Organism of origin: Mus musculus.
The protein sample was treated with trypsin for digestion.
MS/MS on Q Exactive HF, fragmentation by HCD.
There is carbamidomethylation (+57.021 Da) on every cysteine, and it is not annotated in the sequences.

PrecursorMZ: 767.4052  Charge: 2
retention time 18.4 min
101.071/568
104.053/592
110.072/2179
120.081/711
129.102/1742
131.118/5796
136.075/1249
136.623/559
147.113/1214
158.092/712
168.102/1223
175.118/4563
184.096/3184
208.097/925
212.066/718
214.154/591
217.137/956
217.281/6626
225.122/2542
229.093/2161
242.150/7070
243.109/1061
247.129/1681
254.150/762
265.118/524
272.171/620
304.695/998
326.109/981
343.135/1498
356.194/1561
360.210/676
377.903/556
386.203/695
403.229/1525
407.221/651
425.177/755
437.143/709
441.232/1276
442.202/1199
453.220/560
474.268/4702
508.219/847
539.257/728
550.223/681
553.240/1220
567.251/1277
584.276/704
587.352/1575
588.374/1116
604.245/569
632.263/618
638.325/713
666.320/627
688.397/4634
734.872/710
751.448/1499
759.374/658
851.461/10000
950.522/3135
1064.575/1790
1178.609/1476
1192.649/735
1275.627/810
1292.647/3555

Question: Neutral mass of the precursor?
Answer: Using (m/z − 1.00728) × 2, the mass is 1532.796 Da.

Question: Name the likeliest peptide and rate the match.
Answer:
#1 LQNNNVYTIAK[+100.0160]R (firm, 99%)

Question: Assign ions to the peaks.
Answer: 101.071 -> imm. Q | 136.075 -> imm. Y | 158.092 -> y1-NH3 | 175.118 -> y1 | 214.154 -> a2 | 225.122 -> b2-NH3 | 229.093 -> internal-NN | 242.150 -> b2 | 243.109 -> internal-QN | 265.118 -> internal-YT | 343.135 -> internal-NNN | 356.194 -> b3 | 386.203 -> y2-NH3 | 403.229 -> y2 | 442.202 -> internal-NNNV | 474.268 -> y3 | 567.251 -> b5-NH3 | 584.276 -> b5 | 587.352 -> y4 | 638.325 -> y10-NH3(2+) | 666.320 -> b6-NH3 | 688.397 -> y5 | 851.461 -> y6 | 950.522 -> y7 | 1064.575 -> y8 | 1178.609 -> y9 | 1275.627 -> y10-NH3 | 1292.647 -> y10

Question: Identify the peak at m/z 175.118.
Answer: The m/z 175.118 peak is y1, meaning the last residue (R), charge 1+.

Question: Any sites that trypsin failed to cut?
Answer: None.